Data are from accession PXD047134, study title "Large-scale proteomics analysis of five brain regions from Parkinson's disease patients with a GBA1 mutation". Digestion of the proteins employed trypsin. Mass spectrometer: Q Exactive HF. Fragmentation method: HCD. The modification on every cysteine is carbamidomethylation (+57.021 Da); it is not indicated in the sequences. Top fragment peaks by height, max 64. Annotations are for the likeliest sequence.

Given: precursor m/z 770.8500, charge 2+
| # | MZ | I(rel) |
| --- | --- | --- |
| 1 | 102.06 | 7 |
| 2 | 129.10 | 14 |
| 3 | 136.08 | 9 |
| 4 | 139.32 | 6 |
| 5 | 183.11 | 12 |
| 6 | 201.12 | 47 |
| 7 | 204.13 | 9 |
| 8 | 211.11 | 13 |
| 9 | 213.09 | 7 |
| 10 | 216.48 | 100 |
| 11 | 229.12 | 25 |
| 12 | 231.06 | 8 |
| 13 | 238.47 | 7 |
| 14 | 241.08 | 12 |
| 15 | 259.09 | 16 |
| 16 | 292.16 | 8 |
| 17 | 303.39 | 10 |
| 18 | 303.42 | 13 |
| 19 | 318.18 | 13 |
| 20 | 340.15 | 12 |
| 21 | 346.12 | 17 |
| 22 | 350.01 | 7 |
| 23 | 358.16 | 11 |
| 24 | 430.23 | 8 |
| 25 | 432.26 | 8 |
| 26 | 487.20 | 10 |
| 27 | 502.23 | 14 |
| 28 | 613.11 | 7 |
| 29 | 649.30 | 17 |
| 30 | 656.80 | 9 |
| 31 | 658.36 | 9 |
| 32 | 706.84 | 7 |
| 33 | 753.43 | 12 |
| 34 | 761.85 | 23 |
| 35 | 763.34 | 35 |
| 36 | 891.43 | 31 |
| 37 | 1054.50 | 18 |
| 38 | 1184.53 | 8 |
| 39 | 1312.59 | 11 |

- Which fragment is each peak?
  201.12 a2, 763.34 y6, 891.43 y7, 229.12 b2, 761.85 precursor-H2O 2+, 1054.50 y8, 346.12 y3, 649.30 y5, 259.09 internal EE, 502.23 y4, 211.11 b2-H2O, 340.15 b3-H2O, 241.08 internal EE-H2O, 1312.59 y10, 358.16 b3, 487.20 b4, 136.08 immonium Y, 656.80 y10 2+, 292.16 internal YK, 231.06 y2-H2O, 102.06 a1, 213.09 internal PD

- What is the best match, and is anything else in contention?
  EVEEYKNFRPDD (prob. 99%)

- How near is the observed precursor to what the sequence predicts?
  The calculated value is m/z 770.8494, and the resulting error is +0.8 ppm.